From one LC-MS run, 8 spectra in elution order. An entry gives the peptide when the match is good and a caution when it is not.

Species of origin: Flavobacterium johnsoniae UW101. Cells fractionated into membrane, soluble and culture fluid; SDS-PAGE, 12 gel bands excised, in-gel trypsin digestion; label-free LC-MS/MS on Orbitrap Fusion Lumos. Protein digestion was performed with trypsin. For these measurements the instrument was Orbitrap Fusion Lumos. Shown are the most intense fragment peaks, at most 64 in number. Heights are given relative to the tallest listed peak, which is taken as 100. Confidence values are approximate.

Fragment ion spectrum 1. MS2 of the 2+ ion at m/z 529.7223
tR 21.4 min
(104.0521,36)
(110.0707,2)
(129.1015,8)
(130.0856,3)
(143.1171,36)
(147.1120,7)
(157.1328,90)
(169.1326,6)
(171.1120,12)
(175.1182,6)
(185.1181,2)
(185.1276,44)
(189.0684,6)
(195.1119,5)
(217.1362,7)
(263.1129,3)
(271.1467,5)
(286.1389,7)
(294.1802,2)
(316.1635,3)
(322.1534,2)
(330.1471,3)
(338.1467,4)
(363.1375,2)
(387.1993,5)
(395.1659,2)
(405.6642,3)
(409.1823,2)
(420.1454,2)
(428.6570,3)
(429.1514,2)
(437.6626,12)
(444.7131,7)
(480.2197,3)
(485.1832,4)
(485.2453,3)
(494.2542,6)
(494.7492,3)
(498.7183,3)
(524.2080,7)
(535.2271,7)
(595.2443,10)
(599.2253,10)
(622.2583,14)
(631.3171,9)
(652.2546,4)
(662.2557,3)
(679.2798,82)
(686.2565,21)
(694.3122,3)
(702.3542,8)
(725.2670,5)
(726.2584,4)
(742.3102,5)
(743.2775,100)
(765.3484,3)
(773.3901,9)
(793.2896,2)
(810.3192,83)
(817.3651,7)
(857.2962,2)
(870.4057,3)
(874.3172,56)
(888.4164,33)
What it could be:
  ALMGSNM(+15.99)M(+31.99)R 0.90
Peak labels:
175.1182 → y1
338.1467 → y2
485.1832 → y3
599.2253 → y4
686.2565 → y5
743.2775 → y6
874.3172 → y7
437.6626 → y7++
185.1276 → b2
316.1635 → b3
535.2271 → y4-CH4SO
622.2583 → y5-CH4SO
679.2798 → y6-CH4SO
725.2670 → y6-H2O
726.2584 → y6-NH3
363.1375 → y6-H2O++
810.3192 → y7-CH4SO
857.2962 → y7-NH3
405.6642 → y7-CH4SO++
428.6570 → y7-H2O++
429.1514 → y7-NH3++
157.1328 → a2
189.0684 → internal-MG
104.0521 → immonium M

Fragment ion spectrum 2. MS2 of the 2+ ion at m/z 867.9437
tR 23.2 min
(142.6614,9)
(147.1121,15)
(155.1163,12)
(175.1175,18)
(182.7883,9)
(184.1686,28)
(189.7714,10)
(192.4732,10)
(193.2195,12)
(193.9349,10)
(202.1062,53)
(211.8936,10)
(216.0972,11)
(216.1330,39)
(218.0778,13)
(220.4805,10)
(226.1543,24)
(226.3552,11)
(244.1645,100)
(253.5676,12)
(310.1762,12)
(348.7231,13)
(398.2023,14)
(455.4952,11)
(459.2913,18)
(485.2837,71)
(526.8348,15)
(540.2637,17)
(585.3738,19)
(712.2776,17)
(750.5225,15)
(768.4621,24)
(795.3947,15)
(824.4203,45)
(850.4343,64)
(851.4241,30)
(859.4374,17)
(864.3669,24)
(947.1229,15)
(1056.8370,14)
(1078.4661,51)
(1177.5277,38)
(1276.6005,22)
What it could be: unassigned

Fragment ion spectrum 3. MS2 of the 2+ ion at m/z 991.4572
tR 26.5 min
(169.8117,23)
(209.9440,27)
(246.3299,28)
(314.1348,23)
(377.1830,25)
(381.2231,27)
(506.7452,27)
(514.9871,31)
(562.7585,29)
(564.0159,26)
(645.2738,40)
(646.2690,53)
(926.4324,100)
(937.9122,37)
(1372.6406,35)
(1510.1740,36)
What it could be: unknown

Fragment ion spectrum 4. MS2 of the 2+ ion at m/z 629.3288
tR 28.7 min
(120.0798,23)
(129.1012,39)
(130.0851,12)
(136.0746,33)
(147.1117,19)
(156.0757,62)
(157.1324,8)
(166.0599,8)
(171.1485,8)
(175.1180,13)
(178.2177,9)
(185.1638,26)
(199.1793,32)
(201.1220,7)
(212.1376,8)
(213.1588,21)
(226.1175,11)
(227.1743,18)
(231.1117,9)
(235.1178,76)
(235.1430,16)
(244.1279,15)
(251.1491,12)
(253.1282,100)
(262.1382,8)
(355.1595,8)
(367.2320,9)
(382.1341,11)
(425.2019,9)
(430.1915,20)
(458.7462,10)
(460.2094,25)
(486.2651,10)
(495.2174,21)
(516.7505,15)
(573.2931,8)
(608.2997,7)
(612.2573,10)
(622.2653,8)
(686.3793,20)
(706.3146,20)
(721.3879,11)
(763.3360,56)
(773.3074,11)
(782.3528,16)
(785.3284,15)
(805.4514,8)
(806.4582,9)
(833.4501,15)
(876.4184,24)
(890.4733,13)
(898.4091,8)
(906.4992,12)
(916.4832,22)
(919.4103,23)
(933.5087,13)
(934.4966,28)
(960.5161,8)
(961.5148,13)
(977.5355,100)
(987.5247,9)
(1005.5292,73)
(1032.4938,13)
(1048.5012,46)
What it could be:
  RLSESLFTAPH 0.99
Peak labels:
156.0757 → y1
253.1282 → y2
486.2651 → b4
573.2931 → b5
686.3793 → b6
833.4501 → b7
934.4966 → b8
1005.5292 → b9
235.1178 → y2-H2O
916.4832 → b8-H2O
458.7462 → b8-H2O++
987.5247 → b9-H2O
805.4514 → a7
906.4992 → a8
977.5355 → a9
120.0798 → immonium F

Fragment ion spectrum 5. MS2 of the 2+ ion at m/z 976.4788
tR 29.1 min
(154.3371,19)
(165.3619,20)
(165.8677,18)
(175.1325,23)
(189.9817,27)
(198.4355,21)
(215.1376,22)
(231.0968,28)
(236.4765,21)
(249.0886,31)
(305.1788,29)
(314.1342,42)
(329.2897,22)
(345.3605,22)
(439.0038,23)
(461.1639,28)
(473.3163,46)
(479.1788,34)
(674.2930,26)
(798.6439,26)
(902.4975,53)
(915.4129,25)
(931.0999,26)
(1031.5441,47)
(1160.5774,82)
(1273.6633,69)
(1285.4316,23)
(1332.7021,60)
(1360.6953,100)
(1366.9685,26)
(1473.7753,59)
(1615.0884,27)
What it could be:
  TETM(+15.99)ISLEESINDKK(+42.01)R 0.55
  TETM(+15.99)ISLEESINDK(+42.01)KR 0.35
The doubt is over which residue is modified.
Peak labels under the best match:
473.3163 → y3
902.4975 → y7
1031.5441 → y8
1160.5774 → y9
1273.6633 → y10
1360.6953 → y11
1473.7753 → y12
231.0968 → b2
479.1788 → b4
314.1342 → b3-H2O
461.1639 → b4-H2O
249.0886 → internal-TM(+15.99)

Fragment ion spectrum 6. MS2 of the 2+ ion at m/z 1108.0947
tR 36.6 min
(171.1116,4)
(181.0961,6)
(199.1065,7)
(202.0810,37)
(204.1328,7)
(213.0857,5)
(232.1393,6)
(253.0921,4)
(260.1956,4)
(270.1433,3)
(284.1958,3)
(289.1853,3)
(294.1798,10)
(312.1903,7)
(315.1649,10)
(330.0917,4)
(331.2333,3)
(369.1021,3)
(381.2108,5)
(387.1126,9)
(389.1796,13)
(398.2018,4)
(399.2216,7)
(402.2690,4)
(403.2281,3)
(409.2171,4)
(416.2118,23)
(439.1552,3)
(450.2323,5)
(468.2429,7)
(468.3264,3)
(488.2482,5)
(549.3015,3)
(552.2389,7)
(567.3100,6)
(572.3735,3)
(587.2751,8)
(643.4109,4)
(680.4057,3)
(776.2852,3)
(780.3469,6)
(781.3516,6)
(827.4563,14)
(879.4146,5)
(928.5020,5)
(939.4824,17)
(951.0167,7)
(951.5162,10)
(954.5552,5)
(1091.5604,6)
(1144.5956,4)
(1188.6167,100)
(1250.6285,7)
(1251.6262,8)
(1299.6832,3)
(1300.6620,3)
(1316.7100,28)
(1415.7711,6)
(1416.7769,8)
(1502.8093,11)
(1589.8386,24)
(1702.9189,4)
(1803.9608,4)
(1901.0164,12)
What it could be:
  SNIPTISSVKPYTPLE(+14.02)LEGR 0.45
  SNIPTISSVKPYTPLELE(+14.02)GR 0.45
  another sequence or form 0.10
The doubt is over which residue is modified.
Peak labels under the best match:
232.1393 → y2
827.4563 → y7
928.5020 → y8
1091.5604 → y9
1188.6167 → y10
1316.7100 → y11
1415.7711 → y12
1502.8093 → y13
1589.8386 → y14
1702.9189 → y15
1803.9608 → y16
1901.0164 → y17
951.0167 → y17++
202.0810 → b2
315.1649 → b3
1299.6832 → y11-NH3
171.1116 → internal-PT-CO
181.0961 → internal-PT-H2O
199.1065 → internal-PT
294.1798 → internal-IPT-H2O
312.1903 → internal-IPT
399.2216 → internal-PTIS
951.5162 → y17++ isotope
1416.7769 → y12 isotope

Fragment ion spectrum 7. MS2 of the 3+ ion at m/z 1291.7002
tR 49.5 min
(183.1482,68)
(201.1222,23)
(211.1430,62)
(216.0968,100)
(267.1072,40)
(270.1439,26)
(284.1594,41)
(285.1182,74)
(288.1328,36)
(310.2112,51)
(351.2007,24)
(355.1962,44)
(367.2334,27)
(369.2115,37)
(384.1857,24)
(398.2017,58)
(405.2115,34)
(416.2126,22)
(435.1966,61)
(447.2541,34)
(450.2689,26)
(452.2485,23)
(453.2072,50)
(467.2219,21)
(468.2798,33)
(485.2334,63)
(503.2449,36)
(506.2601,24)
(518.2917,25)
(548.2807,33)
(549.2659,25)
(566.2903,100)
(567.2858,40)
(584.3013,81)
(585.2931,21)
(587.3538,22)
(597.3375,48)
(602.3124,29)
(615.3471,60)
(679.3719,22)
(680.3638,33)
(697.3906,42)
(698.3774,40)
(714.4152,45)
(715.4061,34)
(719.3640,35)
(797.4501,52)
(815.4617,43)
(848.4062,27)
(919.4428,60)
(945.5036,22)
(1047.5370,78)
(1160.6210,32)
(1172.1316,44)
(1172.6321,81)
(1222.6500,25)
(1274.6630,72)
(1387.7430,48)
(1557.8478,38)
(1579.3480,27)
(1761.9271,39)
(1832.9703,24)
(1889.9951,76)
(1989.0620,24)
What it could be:
  NTSLSVLPIVGTFVTPSVAVGAGFGLINIKAESNAGTAAK via the M+1 peak 0.99
Peak labels:
447.2541 → y5
518.2917 → y6
719.3640 → y8
848.4062 → y9
919.4428 → y10
1047.5370 → y11
1160.6210 → y12
1274.6630 → y13
1387.7430 → y14
1557.8478 → y16
1761.9271 → y18
1832.9703 → y19
1889.9951 → y20
945.5036 → y20++
1989.0620 → y21
1172.1316 → y25++
1222.6500 → y26++
1579.3480 → y33++
216.0968 → b2
416.2126 → b4
503.2449 → b5
602.3124 → b6
201.1222 → y2-NH3
285.1182 → b3-H2O
398.2017 → b4-H2O
485.2334 → b5-H2O
584.3013 → b6-H2O
697.3906 → b7-H2O
183.1482 → internal-LP-CO
211.1430 → internal-LP
284.1594 → internal-PSV
310.2112 → internal-VLP
355.1962 → internal-PSVA
367.2334 → internal-PIVG
405.2115 → internal-VGTF
468.2798 → internal-PIVGT
615.3471 → internal-PIVGTF
1172.6321 → y25++ isotope

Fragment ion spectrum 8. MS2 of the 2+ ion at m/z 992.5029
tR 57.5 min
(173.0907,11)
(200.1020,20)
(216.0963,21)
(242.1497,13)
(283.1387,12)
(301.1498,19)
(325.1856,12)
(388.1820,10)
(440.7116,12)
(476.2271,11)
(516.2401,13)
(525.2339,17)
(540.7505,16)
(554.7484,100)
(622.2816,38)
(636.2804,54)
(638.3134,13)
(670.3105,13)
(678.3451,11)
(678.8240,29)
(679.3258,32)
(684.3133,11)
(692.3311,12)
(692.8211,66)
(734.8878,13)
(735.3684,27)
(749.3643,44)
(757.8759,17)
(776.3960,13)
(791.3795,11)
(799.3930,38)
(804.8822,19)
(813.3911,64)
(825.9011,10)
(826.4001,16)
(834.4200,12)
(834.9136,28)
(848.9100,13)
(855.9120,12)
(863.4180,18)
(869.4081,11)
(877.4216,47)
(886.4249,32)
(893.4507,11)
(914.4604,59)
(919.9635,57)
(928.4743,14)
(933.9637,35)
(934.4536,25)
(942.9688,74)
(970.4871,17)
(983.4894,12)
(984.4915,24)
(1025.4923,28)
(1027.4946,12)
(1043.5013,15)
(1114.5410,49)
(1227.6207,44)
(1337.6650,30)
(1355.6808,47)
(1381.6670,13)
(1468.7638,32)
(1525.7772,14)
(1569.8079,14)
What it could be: unidentified